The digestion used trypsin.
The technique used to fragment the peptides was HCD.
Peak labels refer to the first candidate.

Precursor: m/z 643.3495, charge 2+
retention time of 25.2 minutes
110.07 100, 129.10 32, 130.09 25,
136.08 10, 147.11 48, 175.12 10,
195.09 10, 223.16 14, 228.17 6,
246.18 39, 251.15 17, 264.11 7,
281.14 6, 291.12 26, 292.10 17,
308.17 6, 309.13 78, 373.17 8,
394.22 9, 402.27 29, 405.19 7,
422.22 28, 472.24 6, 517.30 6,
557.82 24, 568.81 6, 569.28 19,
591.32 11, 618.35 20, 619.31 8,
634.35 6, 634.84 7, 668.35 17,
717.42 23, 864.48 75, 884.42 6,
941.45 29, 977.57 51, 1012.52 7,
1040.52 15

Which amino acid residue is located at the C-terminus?
K, that is, lysine.

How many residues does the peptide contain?
The peptide has 12 residues.

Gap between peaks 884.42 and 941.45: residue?
The two peaks differ by 57.03; this matches glycine (G), residue mass 57.02.

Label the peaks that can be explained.
- imm(H), 110.07
- y(1)-H2O+, 129.10
- y(1)-NH3+, 130.09
- y(1)+, 147.11
- int. GH, 195.09
- int. HL-CO, 223.16
- y(2)-H2O+, 228.17
- y(2)+, 246.18
- int. HL, 251.15
- a(3)+, 281.14
- b(3)-H2O+, 291.12
- b(3)-NH3+, 292.10
- int. GHL, 308.17
- b(3)+, 309.13
- int. VTDG, 373.17
- a(4)+, 394.22
- y(4)+, 402.27
- b(4)-NH3+, 405.19
- b(4)+, 422.22
- y(5)+, 517.30
- y(10)++, 557.82
- b(5)+, 569.28
- y(6)+, 618.35
- precursor-H2O++, 634.35
- precursor-NH3++, 634.84
- b(6)+, 668.35
- y(7)+, 717.42
- y(8)+, 864.48
- b(8)+, 884.42
- b(9)+, 941.45
- y(9)+, 977.57
- a(10)+, 1012.52
- b(10)+, 1040.52

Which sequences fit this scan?
NGHLFVTDGVVK (confidence 0.99)

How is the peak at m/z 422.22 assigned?
m/z: 422.22 | Ion: b(4)+ | Description: the first 4 residues (NGHL), charge 1+

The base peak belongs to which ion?
That peak, m/z 110.07, is imm(H): the immonium ion of histidine.

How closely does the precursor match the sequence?
Computed m/z 643.3486, giving +1.4 ppm error.